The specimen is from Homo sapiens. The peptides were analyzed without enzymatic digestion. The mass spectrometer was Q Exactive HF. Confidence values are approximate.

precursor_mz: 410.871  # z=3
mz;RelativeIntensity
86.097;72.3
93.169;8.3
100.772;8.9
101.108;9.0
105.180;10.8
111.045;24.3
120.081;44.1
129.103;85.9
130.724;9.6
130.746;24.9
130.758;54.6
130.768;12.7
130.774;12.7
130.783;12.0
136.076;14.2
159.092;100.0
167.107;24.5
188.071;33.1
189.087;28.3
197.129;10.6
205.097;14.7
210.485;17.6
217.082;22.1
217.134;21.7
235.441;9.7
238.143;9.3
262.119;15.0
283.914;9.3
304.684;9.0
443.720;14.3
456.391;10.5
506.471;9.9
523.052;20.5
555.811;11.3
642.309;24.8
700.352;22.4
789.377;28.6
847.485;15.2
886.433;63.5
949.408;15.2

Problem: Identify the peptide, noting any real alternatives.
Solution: KSEPFSRHGW
Chance of being right: 99%

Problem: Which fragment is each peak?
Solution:
  159.092 imm W
  886.433 y7
  120.081 imm F
  789.377 y6
  642.309 y5
  262.119 y2
  205.097 y1
  443.720 y7++
  101.108 a1

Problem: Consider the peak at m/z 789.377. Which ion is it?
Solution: m/z: 789.377 | Ion: y6 | Description: the last 6 residues (FSRHGW), charge 1+